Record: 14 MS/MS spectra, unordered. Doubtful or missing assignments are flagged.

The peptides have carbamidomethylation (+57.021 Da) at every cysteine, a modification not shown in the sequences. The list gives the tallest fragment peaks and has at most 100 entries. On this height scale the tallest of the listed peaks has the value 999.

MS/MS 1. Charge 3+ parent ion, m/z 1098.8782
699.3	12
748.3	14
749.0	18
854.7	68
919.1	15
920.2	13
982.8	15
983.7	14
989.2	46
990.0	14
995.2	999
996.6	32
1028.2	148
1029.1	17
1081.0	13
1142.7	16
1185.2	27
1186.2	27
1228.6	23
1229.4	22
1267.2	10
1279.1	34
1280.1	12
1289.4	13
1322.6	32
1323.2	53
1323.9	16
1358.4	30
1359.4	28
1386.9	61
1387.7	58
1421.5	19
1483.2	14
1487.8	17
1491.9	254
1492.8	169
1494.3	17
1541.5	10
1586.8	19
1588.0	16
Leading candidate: VLVPLGASTSGSQFLEPDGMFPNHIPNPEDK selected as M+1, very likely
Chemical formula: C147H225N37O47S
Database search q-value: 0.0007
Species: Ceratopteris richardii
Measured neutral mass: 3293.613 Da (M+1 peak)
Interpreted peaks: {"854.7": "y15²⁺", "1185.2": "y21²⁺", "1228.6": "y22²⁺", "1279.1": "y23²⁺", "1322.6": "y24²⁺", "1358.4": "y25²⁺", "1386.9": "y26²⁺", "1491.9": "y28²⁺", "995.2": "y28³⁺", "1028.2": "y29³⁺"}

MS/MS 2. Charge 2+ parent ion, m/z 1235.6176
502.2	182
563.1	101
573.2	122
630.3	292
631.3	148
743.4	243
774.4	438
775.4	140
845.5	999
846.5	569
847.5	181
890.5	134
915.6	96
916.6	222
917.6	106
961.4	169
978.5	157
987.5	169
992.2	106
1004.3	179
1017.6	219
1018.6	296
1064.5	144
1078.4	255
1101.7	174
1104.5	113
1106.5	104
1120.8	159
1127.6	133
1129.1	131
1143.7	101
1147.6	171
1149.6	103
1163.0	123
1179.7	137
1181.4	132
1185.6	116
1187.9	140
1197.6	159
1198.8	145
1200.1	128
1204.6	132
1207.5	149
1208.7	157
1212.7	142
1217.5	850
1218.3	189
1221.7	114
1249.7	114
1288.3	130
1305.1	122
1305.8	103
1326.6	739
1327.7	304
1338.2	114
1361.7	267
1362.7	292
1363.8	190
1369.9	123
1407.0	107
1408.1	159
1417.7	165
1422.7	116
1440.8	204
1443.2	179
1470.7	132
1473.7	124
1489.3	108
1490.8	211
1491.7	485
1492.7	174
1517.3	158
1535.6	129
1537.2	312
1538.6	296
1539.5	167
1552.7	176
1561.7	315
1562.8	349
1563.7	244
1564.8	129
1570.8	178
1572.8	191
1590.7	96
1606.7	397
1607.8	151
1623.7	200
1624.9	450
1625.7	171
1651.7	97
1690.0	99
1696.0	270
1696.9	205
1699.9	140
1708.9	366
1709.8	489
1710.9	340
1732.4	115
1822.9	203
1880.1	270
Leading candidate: QWFGAGIFAENTETAPVN[+0.9840]IFQK selected as M+1, toss-up; else QWFGAGIFAENTETAPVNIFQK selected as M+2, long shot; else QWFGAGIFAENTETAPVNIFQ[+0.9840]K selected as M+1, long shot
A deamidated peptide is hard to tell from a heavier isotope of the unmodified one.
Species: Ceratopteris richardii
Measured neutral mass: 2469.221 Da (M+1 peak)
Interpreted peaks, assuming the first: {"1018.6": "y9", "1147.6": "y10", "1362.7": "y12", "1491.7": "y13", "1562.8": "y14", "1709.8": "y15", "1822.9": "y16", "1880.1": "y17", "978.5": "b9", "1552.7": "b14", "1623.7": "b15", "1473.7": "y13-H2O", "502.2": "b4-NH3", "573.2": "b5-NH3", "630.3": "b6-NH3", "743.4": "b7-NH3", "890.5": "b8-NH3", "961.4": "b9-NH3", "1204.6": "b11-NH3", "1535.6": "b14-NH3", "1606.7": "b15-NH3", "631.3": "b6-NH3+i", "1363.8": "y12+i", "1492.7": "y13+i", "1563.7": "y14+i", "1607.8": "b15-NH3+i", "1710.9": "y15+i"}

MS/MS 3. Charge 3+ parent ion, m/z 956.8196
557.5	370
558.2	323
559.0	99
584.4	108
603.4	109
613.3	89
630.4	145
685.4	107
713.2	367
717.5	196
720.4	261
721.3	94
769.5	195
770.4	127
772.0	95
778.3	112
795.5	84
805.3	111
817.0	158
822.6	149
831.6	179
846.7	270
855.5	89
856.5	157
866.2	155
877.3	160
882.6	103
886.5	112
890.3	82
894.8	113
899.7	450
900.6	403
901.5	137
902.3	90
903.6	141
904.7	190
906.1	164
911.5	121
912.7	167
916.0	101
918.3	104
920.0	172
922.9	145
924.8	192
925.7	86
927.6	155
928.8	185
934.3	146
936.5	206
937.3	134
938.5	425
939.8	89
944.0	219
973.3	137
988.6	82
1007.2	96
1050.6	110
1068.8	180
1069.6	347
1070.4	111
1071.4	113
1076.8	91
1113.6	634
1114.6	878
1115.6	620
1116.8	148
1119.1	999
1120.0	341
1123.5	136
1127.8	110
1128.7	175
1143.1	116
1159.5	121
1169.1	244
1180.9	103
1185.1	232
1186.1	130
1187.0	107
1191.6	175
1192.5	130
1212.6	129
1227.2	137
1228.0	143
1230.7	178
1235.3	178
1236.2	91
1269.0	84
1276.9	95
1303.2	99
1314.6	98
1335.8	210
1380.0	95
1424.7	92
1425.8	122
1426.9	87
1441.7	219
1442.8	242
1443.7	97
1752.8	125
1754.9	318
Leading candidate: GGIWSEPEVIDEEPDVPLWNPVLFK selected as M+3, likely; else GGIWSEPEVIDEEPDVPLWN[+0.9840]PVLFK selected as M+2, long shot
A deamidated peptide is hard to tell from a heavier isotope of the unmodified one.
Species: Ceratopteris richardii
Measured neutral mass: 2867.437 Da (M+3 peak)
Interpreted peaks, assuming the first: {"603.4": "y5", "717.5": "y6", "903.6": "y7", "1113.6": "y9", "557.5": "y9²⁺", "1212.6": "y10", "1424.7": "y12", "713.2": "y12²⁺", "899.7": "y15²⁺", "630.4": "b6", "856.5": "b8", "1441.7": "b13", "1752.8": "b16", "886.5": "y7-NH3", "1050.6": "b10-H2O", "1442.8": "b13+i"}

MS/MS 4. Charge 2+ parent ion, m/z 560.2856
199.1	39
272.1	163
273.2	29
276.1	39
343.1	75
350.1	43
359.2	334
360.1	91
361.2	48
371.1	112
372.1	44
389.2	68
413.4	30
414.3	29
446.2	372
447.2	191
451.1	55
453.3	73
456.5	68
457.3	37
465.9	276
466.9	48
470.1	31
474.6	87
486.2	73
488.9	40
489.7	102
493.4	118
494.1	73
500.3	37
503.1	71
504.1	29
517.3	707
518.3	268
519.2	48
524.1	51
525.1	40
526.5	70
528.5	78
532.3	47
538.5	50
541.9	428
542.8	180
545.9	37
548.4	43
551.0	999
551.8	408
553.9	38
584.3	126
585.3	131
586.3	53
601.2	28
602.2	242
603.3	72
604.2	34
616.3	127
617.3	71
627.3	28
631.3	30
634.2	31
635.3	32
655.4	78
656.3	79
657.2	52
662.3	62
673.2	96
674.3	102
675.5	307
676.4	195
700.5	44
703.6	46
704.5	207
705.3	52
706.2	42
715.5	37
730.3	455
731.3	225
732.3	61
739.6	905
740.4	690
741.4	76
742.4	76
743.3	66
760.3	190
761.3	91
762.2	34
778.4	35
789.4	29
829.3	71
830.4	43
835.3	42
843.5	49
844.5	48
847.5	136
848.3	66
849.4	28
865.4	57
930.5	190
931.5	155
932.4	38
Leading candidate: GMSINVASSPR selected as M+1, near certain
Chemical formula: C45H79N15O16S
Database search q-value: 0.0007
Species: Ceratopteris richardii
Measured neutral mass: 1118.557 Da (M+1 peak)
Interpreted peaks: {"272.1": "y2", "359.2": "y3", "446.2": "y4", "517.3": "y5", "616.3": "y6", "730.3": "y7", "843.5": "y8", "930.5": "y9", "465.9": "y9²⁺", "276.1": "b3", "389.2": "b4", "503.1": "b5", "602.2": "b6", "673.2": "b7", "760.3": "b8", "847.5": "b9", "371.1": "b4-H2O", "486.2": "b5-NH3", "584.3": "b6-H2O", "585.3": "b6-NH3", "655.4": "b7-H2O", "656.3": "b7-NH3", "829.3": "b9-H2O", "551.0": "precursor-H2O²⁺", "360.1": "y3+i", "504.1": "b5+i", "518.3": "y5+i", "586.3": "b6-NH3+i", "603.3": "b6+i", "731.3": "y7+i", "761.3": "b8+i", "848.3": "b9+i"}

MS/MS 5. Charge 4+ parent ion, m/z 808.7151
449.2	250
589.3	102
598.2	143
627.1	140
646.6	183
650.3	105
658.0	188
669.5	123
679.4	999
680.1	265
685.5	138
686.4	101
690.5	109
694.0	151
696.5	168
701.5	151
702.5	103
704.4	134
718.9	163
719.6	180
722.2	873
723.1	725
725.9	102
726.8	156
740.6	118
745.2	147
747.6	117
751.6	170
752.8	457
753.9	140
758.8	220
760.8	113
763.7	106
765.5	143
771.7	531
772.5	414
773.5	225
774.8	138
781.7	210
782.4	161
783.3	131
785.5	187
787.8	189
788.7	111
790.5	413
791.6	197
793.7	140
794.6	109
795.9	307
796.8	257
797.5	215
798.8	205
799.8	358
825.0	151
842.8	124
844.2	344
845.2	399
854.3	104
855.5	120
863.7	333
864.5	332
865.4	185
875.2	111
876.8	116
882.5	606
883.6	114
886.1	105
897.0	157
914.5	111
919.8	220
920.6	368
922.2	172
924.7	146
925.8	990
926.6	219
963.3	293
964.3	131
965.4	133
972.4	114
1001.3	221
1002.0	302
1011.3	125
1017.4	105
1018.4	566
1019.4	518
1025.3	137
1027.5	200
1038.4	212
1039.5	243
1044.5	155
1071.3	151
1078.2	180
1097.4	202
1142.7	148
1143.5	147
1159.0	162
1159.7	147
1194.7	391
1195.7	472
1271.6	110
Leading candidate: LDNLEATRPAIPVLLAVGAVHQHLIQN[+0.9840]GLR selected as M+2, likely; else LDNLEATRPAIPVLLAVGAVHQHLIQNGLR selected as M+3, long shot; else LDN[+0.9840]LEATRPAIPVLLAVGAVHQHLIQNGLR selected as M+2, long shot
A deamidated peptide is hard to tell from a heavier isotope of the unmodified one.
Species: Ceratopteris richardii
Measured neutral mass: 3230.831 Da (M+2 peak)
Interpreted peaks, assuming the first: {"701.5": "y6", "920.6": "y17²⁺", "1018.4": "y19²⁺", "679.4": "y19³⁺", "925.8": "y26³⁺", "1194.7": "b11", "646.6": "b12²⁺", "752.8": "b14²⁺", "844.2": "b16²⁺ or b24³⁺"}

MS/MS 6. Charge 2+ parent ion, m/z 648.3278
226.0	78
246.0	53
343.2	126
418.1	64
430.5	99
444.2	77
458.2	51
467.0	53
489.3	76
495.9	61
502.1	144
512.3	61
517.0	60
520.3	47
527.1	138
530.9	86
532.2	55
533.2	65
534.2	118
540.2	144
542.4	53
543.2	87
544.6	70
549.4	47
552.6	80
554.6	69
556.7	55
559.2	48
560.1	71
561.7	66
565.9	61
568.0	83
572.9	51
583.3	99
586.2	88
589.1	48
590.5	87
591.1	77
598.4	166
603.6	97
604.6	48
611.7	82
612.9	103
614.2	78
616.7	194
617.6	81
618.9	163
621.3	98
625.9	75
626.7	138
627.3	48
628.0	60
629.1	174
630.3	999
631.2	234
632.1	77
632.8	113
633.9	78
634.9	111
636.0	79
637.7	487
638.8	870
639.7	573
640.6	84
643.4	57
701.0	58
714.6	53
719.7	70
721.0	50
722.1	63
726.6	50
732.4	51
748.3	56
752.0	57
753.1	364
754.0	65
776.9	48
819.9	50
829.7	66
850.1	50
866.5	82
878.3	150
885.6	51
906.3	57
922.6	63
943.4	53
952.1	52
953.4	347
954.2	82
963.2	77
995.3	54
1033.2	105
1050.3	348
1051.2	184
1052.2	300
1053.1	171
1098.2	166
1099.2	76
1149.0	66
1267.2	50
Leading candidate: DKVSIYGN[+0.9840]GDVK, very likely
Chemical formula: C56H90N14O21
Precursor mass error: +0.4 ppm
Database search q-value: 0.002
Measured neutral mass: 1294.641 Da
Interpreted peaks: {"246.0": "y2", "418.1": "y4", "533.2": "y5", "753.1": "y7", "866.5": "y8", "953.4": "y9", "1052.2": "y10", "343.2": "b3", "543.2": "b5", "878.3": "b8", "1050.3": "b10", "226.0": "b2-H2O", "1033.2": "b10-NH3", "754.0": "y7+i", "954.2": "y9+i", "1051.2": "b10+i", "1053.1": "y10+i"}

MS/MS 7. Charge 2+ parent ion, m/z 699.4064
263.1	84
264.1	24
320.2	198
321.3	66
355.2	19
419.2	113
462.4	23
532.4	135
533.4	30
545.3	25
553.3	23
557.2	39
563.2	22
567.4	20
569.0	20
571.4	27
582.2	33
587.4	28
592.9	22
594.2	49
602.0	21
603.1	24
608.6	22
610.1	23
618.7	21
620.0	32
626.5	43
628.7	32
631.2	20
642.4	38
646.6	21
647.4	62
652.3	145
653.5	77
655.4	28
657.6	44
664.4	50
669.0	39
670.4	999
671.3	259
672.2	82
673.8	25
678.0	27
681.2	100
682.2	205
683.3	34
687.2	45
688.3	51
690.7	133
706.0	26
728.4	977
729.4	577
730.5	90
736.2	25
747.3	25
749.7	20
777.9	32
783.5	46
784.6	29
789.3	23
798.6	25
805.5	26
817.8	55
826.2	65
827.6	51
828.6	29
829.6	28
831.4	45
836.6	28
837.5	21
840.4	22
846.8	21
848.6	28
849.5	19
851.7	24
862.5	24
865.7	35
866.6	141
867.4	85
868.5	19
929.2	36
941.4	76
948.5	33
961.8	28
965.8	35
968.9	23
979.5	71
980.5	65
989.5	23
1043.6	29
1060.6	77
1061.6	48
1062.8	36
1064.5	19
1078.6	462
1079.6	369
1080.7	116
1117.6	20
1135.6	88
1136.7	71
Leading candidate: ALGIDTVPVLVGPF, near certain
Chemical formula: C67H108N14O18
Precursor mass error: +1.2 ppm
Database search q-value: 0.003
Species: Ceratopteris richardii
Measured neutral mass: 1396.798 Da
Interpreted peaks: {"263.1": "y2", "320.2": "y3", "419.2": "y4", "532.4": "y5", "728.4": "y7", "1043.6": "y10", "355.2": "b4", "571.4": "b6", "670.4": "b7", "866.6": "b9", "979.5": "b10", "1078.6": "b11", "1135.6": "b12", "553.3": "b6-H2O", "652.3": "b7-H2O", "1060.6": "b11-H2O", "1117.6": "b12-H2O", "690.7": "precursor-H2O²⁺", "533.4": "y5+i", "653.5": "b7-H2O+i", "671.3": "b7+i", "729.4": "y7+i", "867.4": "b9+i", "1061.6": "b11-H2O+i", "1079.6": "b11+i", "1136.7": "b12+i"}

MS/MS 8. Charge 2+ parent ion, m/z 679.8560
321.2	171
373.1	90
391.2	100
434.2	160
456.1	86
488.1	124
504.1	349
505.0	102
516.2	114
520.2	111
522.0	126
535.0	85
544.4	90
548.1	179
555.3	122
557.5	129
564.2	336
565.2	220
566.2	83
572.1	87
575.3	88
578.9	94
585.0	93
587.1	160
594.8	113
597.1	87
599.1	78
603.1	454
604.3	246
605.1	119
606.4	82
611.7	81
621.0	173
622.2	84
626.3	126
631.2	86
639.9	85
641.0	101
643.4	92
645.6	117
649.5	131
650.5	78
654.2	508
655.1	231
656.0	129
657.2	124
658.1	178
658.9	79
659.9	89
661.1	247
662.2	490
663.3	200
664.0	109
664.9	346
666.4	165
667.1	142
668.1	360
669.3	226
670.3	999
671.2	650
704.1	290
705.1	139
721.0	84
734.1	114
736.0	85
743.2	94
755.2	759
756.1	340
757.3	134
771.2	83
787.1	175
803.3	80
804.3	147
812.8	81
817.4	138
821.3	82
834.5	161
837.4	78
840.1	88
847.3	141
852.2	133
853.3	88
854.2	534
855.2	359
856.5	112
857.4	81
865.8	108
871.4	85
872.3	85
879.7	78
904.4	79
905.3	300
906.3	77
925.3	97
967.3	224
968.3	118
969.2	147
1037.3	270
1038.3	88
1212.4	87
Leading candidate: AGDFLVTGYLSSK selected as M+1, near certain
Chemical formula: C62H96N14O20
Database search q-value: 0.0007
Species: Ceratopteris richardii
Measured neutral mass: 1357.697 Da (M+1 peak)
Interpreted peaks: {"434.2": "y4", "597.1": "y5", "654.2": "y6", "755.2": "y7", "854.2": "y8", "967.3": "y9", "504.1": "b5", "603.1": "b6", "704.1": "b7", "1037.3": "b10", "837.4": "y8-NH3", "373.1": "b4-H2O", "743.2": "b8-H2O", "670.3": "precursor-H2O²⁺", "505.0": "b5+i", "655.1": "y6+i", "705.1": "b7+i", "756.1": "y7+i", "855.2": "y8+i", "968.3": "y9+i", "1038.3": "b10+i"}

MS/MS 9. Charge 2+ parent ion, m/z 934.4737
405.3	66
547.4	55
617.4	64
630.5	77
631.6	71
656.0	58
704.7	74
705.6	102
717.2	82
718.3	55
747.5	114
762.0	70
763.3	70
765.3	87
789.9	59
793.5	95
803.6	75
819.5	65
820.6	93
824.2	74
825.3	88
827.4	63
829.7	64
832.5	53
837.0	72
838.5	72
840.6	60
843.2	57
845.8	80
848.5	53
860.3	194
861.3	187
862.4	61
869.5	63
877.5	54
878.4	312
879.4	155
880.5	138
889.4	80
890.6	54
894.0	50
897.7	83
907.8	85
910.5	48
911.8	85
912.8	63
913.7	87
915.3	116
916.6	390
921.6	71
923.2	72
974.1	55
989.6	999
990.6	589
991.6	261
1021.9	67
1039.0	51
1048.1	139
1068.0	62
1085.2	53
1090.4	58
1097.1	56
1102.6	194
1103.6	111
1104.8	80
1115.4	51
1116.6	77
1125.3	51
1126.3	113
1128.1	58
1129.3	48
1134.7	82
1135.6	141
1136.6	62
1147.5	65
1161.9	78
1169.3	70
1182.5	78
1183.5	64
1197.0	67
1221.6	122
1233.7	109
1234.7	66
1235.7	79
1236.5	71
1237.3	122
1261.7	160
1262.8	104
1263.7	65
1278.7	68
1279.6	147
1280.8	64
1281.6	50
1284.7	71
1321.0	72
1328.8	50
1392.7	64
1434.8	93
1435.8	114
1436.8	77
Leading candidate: SDMVNSMIPVYQELLK selected as M+1, near certain
Chemical formula: C82H135N19O26S2
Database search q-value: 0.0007
Species: Ceratopteris richardii
Measured neutral mass: 1866.933 Da (M+1 peak)
Interpreted peaks: {"793.5": "y6", "989.6": "y8", "1102.6": "y9", "1233.7": "y10", "1434.8": "y12", "765.3": "b7", "878.4": "b8", "860.3": "b8-H2O", "879.4": "b8+i", "990.6": "y8+i", "1103.6": "y9+i", "1234.7": "y10+i"}

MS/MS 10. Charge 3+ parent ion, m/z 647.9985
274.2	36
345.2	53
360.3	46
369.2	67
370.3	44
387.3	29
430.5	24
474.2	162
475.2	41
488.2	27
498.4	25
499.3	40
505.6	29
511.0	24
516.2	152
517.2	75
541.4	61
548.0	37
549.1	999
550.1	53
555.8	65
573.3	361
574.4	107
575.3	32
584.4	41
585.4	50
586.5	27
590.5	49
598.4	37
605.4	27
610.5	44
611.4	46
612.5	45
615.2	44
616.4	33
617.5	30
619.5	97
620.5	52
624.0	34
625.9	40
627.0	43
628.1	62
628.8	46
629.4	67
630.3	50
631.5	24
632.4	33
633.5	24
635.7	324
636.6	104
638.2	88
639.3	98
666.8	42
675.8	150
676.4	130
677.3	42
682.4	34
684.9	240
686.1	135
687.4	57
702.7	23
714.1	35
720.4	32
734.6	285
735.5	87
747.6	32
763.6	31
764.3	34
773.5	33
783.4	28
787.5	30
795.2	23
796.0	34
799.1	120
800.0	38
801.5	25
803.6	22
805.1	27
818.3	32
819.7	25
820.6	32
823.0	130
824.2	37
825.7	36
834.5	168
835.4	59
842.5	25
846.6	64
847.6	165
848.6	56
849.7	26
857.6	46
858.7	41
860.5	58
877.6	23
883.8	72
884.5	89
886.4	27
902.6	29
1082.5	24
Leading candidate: KVPFMDEYASSLVEAVR selected as M+1, near certain
Chemical formula: C87H137N21O27S
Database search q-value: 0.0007
Species: Ceratopteris richardii
Measured neutral mass: 1940.974 Da (M+1 peak)
Interpreted peaks: {"274.2": "y2", "345.2": "y3", "474.2": "y4", "573.3": "y5", "773.5": "y7", "860.5": "y8", "847.6": "b7", "684.9": "b12²⁺", "734.6": "b13²⁺", "799.1": "b14²⁺", "834.5": "b15²⁺", "619.5": "b11-H2O²⁺", "675.8": "b12-H2O²⁺", "475.2": "y4+i", "574.4": "y5+i", "848.6": "b7+i"}

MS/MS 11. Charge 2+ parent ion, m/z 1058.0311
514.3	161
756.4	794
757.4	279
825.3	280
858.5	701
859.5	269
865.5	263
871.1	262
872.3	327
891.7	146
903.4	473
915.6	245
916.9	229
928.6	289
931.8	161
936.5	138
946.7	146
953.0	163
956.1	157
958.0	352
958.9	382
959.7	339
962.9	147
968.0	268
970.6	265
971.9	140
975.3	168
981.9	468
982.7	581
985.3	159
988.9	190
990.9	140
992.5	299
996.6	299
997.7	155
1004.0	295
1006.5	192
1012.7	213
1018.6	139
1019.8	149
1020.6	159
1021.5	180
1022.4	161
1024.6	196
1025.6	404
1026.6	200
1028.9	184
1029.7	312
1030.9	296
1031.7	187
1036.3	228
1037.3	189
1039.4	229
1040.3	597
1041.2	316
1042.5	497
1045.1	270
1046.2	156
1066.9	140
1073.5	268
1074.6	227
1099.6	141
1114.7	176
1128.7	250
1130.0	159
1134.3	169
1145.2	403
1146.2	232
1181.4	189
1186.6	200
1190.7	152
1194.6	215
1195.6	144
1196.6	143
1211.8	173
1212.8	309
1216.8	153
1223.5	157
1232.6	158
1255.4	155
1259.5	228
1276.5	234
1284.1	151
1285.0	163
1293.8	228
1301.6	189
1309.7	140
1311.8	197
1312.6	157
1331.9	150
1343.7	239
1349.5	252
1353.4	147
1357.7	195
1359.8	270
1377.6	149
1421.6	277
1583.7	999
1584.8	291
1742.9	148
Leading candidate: TVLAM[+15.9949]PENGIGLFPDIGFAH, near certain
Chemical formula: C97H147N23O28S
Precursor mass error: -1.4 ppm
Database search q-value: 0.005
Species: Ceratopteris richardii
Measured neutral mass: 2114.048 Da
Interpreted peaks: {"756.4": "y7", "903.4": "y8", "1073.5": "y10", "1186.6": "y11", "1357.7": "y13", "1583.7": "y15", "958.0": "y18²⁺", "872.3": "b8", "1042.5": "b10", "1099.6": "b11", "1359.8": "b13", "514.3": "b5-H2O", "1024.6": "b10-H2O", "1194.6": "b12-H2O", "757.4": "y7+i", "1074.6": "y10+i", "1584.8": "y15+i"}

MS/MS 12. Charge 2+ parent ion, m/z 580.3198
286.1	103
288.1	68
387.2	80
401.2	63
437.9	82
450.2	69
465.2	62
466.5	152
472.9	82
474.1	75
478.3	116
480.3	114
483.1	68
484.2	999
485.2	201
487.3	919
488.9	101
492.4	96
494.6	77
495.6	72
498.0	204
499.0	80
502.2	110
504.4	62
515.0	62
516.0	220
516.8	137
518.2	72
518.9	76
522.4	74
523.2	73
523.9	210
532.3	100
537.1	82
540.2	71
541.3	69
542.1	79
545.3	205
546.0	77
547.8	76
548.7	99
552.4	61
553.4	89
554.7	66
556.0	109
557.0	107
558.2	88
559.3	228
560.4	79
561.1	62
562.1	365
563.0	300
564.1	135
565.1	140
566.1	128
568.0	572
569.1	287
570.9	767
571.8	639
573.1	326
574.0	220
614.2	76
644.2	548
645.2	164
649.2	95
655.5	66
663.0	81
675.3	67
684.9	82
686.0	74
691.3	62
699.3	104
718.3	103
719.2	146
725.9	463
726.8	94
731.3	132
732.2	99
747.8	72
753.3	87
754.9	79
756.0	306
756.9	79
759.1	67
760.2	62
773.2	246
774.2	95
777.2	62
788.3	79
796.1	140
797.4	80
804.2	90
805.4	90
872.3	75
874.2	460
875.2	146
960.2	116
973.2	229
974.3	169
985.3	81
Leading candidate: SVVTEAN[+0.9840]GLLR, very likely
Chemical formula: C49H86N14O18
Precursor mass error: +0.5 ppm
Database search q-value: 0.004
Species: Ceratopteris richardii
Measured neutral mass: 1158.625 Da
Interpreted peaks: {"288.1": "y2", "401.2": "y3", "573.1": "y5", "644.2": "y6", "773.2": "y7", "874.2": "y8", "973.2": "y9", "487.3": "y9²⁺", "516.0": "b5", "759.1": "b8", "872.3": "b9", "985.3": "b10", "498.0": "b5-H2O", "387.2": "y7²⁺ or b4", "570.9": "precursor-H2O²⁺", "499.0": "b5-H2O+i", "645.2": "y6+i", "774.2": "y7+i", "875.2": "y8+i", "974.3": "y9+i"}

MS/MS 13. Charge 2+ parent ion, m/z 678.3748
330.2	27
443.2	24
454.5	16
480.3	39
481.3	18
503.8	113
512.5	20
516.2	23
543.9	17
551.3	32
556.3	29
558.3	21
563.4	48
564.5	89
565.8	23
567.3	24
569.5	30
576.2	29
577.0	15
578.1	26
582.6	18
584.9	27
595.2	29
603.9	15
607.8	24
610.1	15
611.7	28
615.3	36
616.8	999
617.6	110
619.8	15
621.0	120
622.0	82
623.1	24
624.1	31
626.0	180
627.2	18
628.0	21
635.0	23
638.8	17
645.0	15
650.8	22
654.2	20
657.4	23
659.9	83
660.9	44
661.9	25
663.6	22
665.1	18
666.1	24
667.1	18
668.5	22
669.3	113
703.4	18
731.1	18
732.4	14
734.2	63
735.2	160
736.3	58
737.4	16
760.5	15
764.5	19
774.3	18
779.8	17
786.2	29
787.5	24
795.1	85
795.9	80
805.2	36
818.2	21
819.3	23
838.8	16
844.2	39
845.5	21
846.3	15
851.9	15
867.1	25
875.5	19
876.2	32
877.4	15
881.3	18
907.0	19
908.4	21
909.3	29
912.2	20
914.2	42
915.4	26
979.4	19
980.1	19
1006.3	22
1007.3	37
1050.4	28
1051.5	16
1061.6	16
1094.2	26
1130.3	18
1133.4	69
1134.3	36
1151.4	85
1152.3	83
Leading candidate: ILPGVAALDEATVS, near certain
Chemical formula: C60H102N14O21
Precursor mass error: +0.5 ppm
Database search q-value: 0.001
Species: Ceratopteris richardii
Measured neutral mass: 1354.735 Da
Interpreted peaks: {"621.0": "y6", "734.2": "y7", "805.2": "y8", "876.2": "y9", "551.3": "b6", "735.2": "b8", "1050.4": "b11", "1151.4": "b12", "1133.4": "b12-H2O", "669.3": "precursor-H2O²⁺", "736.3": "b8+i", "877.4": "y9+i", "1051.5": "b11+i", "1134.3": "b12-H2O+i"}

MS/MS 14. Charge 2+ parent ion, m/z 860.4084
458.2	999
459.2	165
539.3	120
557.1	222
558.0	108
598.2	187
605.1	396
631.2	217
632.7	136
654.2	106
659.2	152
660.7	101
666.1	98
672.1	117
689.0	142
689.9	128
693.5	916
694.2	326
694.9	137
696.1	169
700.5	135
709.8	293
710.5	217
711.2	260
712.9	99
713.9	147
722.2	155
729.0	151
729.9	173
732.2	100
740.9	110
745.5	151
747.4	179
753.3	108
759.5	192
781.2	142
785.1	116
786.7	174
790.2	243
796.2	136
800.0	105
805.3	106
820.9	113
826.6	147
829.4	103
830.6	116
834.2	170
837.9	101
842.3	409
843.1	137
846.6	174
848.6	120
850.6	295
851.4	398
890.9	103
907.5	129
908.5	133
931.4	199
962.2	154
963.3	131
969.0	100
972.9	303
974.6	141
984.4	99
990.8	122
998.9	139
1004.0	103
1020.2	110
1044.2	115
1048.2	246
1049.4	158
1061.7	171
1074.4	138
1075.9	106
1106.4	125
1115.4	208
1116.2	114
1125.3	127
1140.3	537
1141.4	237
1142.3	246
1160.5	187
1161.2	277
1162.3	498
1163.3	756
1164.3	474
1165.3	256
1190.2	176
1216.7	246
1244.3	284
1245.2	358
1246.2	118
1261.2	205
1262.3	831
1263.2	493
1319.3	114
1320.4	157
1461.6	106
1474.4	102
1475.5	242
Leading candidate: VGENGVDSN[+0.9840]ELFPDVK, long shot; else VGEN[+0.9840]GVDSNELFPDVK, long shot
Positional isomers that this scan does not fully resolve.
Measured neutral mass: 1718.802 Da
Interpreted peaks, assuming the first: {"458.2": "y4", "605.1": "y5", "962.2": "y8", "1164.3": "y10", "1320.4": "y12", "660.7": "y12²⁺", "1262.3": "b12", "1474.4": "b14", "851.4": "precursor-H2O²⁺", "459.2": "y4+i", "1165.3": "y10+i", "1263.2": "b12+i"}

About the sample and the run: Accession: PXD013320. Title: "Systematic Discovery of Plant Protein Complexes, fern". The sample was prepared from Ceratopteris richardii. The sample was digested using trypsin. Note that the instrument was Orbitrap Fusion. MS2 resolution: low (0.5 m/z tolerance).